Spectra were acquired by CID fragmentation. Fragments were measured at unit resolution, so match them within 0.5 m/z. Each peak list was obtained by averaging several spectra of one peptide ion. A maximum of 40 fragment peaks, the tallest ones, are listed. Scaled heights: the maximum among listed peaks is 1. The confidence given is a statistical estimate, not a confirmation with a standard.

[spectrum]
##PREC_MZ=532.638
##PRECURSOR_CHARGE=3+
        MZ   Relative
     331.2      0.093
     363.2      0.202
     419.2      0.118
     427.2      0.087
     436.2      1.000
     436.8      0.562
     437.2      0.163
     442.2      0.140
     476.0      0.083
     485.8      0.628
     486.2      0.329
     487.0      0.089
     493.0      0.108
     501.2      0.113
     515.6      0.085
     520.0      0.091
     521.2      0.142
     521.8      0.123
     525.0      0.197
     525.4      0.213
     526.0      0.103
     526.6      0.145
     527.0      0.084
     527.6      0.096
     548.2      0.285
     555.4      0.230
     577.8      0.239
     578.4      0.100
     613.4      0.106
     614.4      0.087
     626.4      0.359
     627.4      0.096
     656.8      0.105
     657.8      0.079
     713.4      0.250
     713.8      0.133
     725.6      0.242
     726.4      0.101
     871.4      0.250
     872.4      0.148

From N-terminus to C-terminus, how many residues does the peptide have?
Residues: 15.

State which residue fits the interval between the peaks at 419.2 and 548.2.
A residue mass of 129.0, that of glutamate (E), matches the observed gap of 129.0.

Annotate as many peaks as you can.
419.2 -> y3 +EDR, 548.2 -> y4 +E, 331.2 -> y5^2 +L, 871.4 -> y7 +PL, 436.2 -> y7^2, 485.8 -> y8^2 +V, 521.2 -> y9^2 +A, 577.8 -> y10^2 +L, 613.4 -> y11^2 +A, 656.8 -> y12^2 +S, 713.4 -> y13^2 +I, 442.2 -> b5, 555.4 -> b6 +L, 626.4 -> b7 +A, 363.2 -> b8^2 +V, 525.0 -> b11^2 +PLL, 627.4 -> b7 isotope, 872.4 -> y7 isotope

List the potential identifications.
1. GIISALAVPLLEEDR: confident